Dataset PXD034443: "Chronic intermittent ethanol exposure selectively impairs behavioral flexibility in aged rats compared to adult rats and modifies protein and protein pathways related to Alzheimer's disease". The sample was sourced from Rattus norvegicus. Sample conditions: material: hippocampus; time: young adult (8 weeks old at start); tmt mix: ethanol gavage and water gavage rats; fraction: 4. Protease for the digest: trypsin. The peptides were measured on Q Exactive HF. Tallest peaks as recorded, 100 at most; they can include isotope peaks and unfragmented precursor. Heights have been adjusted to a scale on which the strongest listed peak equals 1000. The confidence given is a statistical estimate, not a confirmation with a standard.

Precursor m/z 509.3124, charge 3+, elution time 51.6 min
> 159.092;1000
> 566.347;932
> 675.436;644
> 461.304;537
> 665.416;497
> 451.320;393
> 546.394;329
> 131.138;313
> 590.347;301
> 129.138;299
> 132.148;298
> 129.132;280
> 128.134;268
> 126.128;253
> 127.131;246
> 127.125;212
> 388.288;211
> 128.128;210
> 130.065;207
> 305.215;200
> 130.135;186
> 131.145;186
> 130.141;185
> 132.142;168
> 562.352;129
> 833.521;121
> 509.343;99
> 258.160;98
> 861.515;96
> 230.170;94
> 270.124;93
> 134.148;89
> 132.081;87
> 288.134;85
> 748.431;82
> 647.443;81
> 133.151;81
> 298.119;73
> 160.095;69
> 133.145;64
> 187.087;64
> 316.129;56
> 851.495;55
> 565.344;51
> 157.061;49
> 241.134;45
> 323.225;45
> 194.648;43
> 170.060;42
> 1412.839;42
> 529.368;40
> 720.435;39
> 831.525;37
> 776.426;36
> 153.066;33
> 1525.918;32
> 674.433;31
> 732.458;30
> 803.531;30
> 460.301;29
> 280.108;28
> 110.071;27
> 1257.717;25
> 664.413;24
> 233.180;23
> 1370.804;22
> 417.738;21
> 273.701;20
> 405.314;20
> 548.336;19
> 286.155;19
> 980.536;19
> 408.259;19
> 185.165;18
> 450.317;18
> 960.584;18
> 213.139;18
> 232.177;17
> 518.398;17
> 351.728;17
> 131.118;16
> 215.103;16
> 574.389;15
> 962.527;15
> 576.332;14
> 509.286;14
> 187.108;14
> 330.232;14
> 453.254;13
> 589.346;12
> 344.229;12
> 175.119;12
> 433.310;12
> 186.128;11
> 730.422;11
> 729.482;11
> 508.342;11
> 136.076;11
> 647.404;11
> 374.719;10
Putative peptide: IK[TMTpro]EWVDK[TMTpro]
ID confidence: secure, 99%
Other contenders: -
Modified residues: a TMTpro tag on K2 and a TMTpro tag on K7
Molecular formula: C59[13C]14H118N12[15N]4O18
Precursor mass error: -0.5 ppm
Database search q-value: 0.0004
Protein: Obg-like ATPase 1 (Ola1, A0JPJ7)
Observed mass: 1524.915 Da
Residues the ladder does not order: none
Peaks accounted for: 126.128 = reporter ion, 127.125 = reporter ion, 127.131 = reporter ion, 128.128 = reporter ion, 128.134 = reporter ion, 129.132 = reporter ion, 129.138 = reporter ion, 130.135 = reporter ion, 130.141 = reporter ion, 131.138 = reporter ion, 131.145 = reporter ion, 132.142 = reporter ion, 132.148 = reporter ion, 133.145 = reporter ion, 133.151 = reporter ion, 134.148 = reporter ion, 159.092 = imm W, 160.095 = imm W iso1, 187.108 = int. VD-CO, 215.103 = int. VD, 258.160 = int. WV-CO, 273.701 = b2^2, 286.155 = int. WV, 288.134 = int. EW-CO, 298.119 = int. EW-H2O, 305.215 = intact tag, 316.129 = int. EW, 417.738 = y4-NH3^2, 433.310 = y1-H2O, 451.320 = y1, 518.398 = a2, 529.368 = b2-NH3, 546.394 = b2, 548.336 = y2-H2O, 562.352 = int. K[TMTpro]E, 566.347 = y2, 647.404 = y3-H2O, 647.443 = a3, 665.416 = y3, 675.436 = b3, 730.422 = int. K[TMTpro]EW-H2O, 748.431 = int. K[TMTpro]EW, 833.521 = a4, 851.495 = y4, 861.515 = b4, 960.584 = b5, 962.527 = y5-H2O, 980.536 = y5, 1412.839 = y6, 1525.918 = prec